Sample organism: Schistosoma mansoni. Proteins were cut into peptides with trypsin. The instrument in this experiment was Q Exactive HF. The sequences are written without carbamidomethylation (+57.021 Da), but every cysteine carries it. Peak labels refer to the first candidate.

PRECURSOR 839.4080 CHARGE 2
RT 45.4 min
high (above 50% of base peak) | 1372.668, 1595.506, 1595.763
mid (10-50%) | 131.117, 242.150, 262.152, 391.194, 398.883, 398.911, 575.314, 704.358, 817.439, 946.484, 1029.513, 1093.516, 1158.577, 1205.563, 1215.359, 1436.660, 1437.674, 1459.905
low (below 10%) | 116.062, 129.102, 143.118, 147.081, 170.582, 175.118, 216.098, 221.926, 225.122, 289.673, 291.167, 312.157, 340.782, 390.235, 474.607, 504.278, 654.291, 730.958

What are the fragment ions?
175.12 (y1) | 225.12 (b2-NH3) | 242.15 (b2) | 262.15 (y2) | 312.16 (b3-NH3) | 391.19 (y3) | 504.28 (y4) | 575.31 (y5) | 704.36 (y6) | 817.44 (y7) | 946.48 (y8) | 1029.51 (y9-CH4SO) | 1093.52 (y9) | 1372.67 (y12-CH4SO) | 1436.66 (y12) | 1437.67 (y12 13C)

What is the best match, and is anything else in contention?
IQSQQM(+15.99)ELEALESR
Match confidence: confident
Other candidates: none

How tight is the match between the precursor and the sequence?
Taking 839.4093 as the calculated m/z, the error equals -1.5 ppm.